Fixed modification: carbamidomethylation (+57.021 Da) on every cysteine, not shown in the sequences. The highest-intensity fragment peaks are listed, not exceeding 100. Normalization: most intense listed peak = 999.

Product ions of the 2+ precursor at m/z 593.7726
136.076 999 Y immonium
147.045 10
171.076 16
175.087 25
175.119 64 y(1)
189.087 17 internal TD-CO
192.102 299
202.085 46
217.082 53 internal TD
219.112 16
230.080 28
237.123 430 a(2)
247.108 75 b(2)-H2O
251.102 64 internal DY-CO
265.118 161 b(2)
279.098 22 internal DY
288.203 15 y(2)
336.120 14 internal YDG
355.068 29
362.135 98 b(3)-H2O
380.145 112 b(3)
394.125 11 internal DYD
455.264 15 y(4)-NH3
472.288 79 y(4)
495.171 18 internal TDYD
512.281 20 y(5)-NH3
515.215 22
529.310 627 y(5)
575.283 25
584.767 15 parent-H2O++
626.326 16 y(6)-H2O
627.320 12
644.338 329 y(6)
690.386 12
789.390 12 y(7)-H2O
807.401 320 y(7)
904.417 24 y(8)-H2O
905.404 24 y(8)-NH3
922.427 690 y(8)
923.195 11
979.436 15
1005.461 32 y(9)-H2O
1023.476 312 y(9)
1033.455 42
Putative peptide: YTDYDGPSIR 0.99
Modified residues: none | Elemental formula: C52H75N13O19 | Calculated mass: 1185.5302 Da | Matched intensity: 88% | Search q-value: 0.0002 | Protein's organism: Aspergillus oryzae | Residues whose order the peaks leave open: P7-S8

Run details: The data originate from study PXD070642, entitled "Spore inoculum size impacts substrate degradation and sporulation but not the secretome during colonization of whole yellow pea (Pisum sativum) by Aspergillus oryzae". Species in the dataset: Lathyrus oleraceus and Aspergillus oryzae RIB40. Sample details: material: aqueous extract of colonized pea; time: 7 days; medium: whole yellow pea (solid-state fermentation). The enzyme used for digestion was trypsin. The experiment used Orbitrap Exploris 480 as its mass spectrometer.